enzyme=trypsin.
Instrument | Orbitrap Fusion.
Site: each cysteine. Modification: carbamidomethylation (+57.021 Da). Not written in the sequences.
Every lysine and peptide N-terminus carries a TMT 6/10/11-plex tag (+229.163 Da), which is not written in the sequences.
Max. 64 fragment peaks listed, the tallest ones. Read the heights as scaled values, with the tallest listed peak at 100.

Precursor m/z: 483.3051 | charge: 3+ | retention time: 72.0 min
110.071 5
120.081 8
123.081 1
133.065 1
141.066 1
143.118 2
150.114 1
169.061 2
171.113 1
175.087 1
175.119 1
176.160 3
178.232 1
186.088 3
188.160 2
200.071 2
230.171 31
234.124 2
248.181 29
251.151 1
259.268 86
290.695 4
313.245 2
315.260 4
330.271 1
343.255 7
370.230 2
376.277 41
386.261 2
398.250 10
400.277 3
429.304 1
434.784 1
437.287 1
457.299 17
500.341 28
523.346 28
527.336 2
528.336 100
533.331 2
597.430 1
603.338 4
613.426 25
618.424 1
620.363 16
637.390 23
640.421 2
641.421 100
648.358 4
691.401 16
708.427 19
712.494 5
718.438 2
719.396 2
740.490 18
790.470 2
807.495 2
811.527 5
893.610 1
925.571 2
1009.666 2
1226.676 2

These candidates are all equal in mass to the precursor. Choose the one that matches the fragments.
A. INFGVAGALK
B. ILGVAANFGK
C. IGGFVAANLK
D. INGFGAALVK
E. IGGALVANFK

Pick E, IGGALVANFK. In terms of matched b and y ions, the counts are 3 for A, 2 for B, 4 for C, 3 for D and 13 for E.

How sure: high
Assignments: Imm-F (120.081), internal-VA-CO (143.118), internal-VA (171.113), internal-AN (186.088), intact tag (230.171), a1 (315.260), b1 (343.255), y1 (376.277), b2 (400.277), a3 (429.304), b3 (457.299), a4 (500.341), y2 (523.346), b4 (528.336), a5 (613.426), y3-NH3 (620.363), y3 (637.390), b5 (641.421), y4-NH3 (691.401), y4 (708.427), a6 (712.494), b6 (740.490), y5-NH3 (790.470), y5 (807.495), b7 (811.527), b8 (925.571)